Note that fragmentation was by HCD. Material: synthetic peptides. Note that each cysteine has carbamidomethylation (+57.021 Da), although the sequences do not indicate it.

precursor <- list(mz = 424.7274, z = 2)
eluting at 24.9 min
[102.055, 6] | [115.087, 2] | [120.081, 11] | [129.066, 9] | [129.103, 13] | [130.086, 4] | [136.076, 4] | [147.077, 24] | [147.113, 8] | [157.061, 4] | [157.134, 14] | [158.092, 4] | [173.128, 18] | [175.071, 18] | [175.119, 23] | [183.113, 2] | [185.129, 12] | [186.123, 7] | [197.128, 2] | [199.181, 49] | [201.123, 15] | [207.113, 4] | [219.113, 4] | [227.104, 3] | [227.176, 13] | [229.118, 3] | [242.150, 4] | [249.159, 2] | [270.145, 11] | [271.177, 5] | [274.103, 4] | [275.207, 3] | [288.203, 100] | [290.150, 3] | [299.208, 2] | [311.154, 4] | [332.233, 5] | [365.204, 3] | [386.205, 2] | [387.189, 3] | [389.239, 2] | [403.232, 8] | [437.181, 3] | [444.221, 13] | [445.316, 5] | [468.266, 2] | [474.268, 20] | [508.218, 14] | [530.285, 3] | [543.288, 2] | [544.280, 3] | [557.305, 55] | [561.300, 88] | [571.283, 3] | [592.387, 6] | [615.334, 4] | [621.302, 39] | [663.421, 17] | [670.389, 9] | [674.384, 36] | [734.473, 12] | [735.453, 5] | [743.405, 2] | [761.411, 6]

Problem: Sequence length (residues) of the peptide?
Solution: Residue count: 8.

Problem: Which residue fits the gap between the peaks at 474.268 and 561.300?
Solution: The gap amounts to 87.032; the matching residue is serine (S) at residue mass 87.032.

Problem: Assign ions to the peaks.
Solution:
a2: 147.08
b2-H2O: 157.06
y1-NH3: 158.09
int. SL-CO: 173.13
b2: 175.07
y1: 175.12
int. SL-H2O: 183.11
int. SL: 201.12
int. DL: 229.12
b3-H2O: 270.15
y2-NH3: 271.18
int. SAD: 274.10
y2: 288.20
y3-NH3: 386.21
int. LSAD: 387.19
y3: 403.23
y4: 474.27
y5-H2O: 543.29
y5: 561.30
y6: 674.38
y7-H2O: 743.41
y7: 761.41

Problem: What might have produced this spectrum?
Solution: SSLSADLR 0.99

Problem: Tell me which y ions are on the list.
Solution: y1, y2, y3, y4, y5, y6 and y7.

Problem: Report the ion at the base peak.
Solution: Peak at m/z 288.203, assigned y2: the last 2 residues (LR), charge 1+.